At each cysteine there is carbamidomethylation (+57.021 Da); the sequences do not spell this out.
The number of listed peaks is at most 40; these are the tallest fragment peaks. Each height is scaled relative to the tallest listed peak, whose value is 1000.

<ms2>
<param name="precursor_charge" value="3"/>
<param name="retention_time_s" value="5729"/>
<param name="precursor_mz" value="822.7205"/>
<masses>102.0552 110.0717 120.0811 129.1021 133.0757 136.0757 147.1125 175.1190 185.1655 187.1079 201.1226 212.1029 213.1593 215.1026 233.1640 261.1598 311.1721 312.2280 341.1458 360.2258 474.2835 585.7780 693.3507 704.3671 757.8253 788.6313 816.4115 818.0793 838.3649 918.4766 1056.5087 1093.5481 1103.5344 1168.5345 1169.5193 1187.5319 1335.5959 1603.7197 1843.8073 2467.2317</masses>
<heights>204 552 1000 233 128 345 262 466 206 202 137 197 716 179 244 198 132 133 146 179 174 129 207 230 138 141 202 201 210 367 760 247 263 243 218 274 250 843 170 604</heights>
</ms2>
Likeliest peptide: FLVMAMVAPGGECGGADVTELWR
Estimated probability: 0.90
Chemical formula: C108H168N28O32S3
Calculated monoisotopic mass: 2465.1542 Da
Precursor mass error: -5.9 ppm
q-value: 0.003
Precursor neutral mass: 2465.140 Da
Stretches of unproven order: F1-L2, M4-M6, V7-A8, P9-C13, G14-A16, D17-V18, T19-E20, L21-W22
Labelled peaks:
* 175.1190 = y1
* 474.2835 = y3
* 704.3671 = y5
* 918.4766 = y7
* 1103.5344 = y10
* 1603.7197 = y15
* 261.1598 = b2
* 360.2258 = b3
* 693.3507 = b6
* 233.1640 = a2
* 212.1029 = int. PGG
* 341.1458 = int. PGGE
* 102.0552 = immonium E
* 120.0811 = immonium F

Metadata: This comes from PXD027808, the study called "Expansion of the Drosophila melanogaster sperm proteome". organism=Drosophila melanogaster. Proteomic analysis of sperm isolated from seminal vesicles of Drosophila melanogaster males to expand the sperm proteome. Sperm came from 7-day-old virgin and mated males, about 300 males pooled per replicate, with two biological replicates per condition planned. Sample conditions: strain: w1118; material: sperm from seminal vesicles; time: 7 days old; medium: cornmeal medium. The proteins had been digested by trypsin. The mass spectrometer used for acquisition was Q Exactive.